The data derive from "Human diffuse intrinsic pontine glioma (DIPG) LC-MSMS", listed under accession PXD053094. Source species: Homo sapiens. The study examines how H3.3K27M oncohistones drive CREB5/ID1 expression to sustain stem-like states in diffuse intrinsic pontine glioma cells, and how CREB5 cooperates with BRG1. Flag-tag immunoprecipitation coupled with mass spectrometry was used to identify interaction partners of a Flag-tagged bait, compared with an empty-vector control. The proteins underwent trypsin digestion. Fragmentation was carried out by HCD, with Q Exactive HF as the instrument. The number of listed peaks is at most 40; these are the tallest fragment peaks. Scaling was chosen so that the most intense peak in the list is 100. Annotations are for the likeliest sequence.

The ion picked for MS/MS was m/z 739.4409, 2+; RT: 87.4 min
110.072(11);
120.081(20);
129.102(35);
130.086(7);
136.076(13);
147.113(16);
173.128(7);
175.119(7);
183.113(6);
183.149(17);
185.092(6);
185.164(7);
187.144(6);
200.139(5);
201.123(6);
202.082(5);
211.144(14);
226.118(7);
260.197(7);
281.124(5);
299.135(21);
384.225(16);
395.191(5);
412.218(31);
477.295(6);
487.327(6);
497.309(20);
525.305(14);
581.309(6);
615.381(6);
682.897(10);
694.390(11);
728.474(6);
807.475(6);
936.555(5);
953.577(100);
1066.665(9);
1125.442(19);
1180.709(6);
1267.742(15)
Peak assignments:
147.11 → y1
260.20 → y2
487.33 → y4
615.38 → y5
728.47 → y6
953.58 → y8
477.30 → y8++
1066.67 → y9
1180.71 → y10
1267.74 → y11
682.90 → y12++
211.14 → b2
412.22 → b4
525.31 → b5
129.10 → y1-H2O
130.09 → y1-NH3
936.56 → y8-NH3
395.19 → b4-NH3
183.15 → a2
384.23 → a4
497.31 → a5
185.09 → internal PS
202.08 → internal SN
226.12 → internal PQ
281.12 → internal PSN-H2O
299.14 → internal PSN
581.31 → internal PQLQN
694.39 → internal PQLQNL
Likeliest peptide: LPSNLPQLQNLIK
Confidence in the match: confident
Error: +0.6 ppm
Cleavages seen: 10 of 12
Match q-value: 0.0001
Protein match: Protein SDA1 homolog (SDAD1, Q9NVU7)
Residues: 9-21
Taxon: Homo sapiens
Observed mass: 1476.867 Da
Order taken from the database: P6-Q7, N10-L11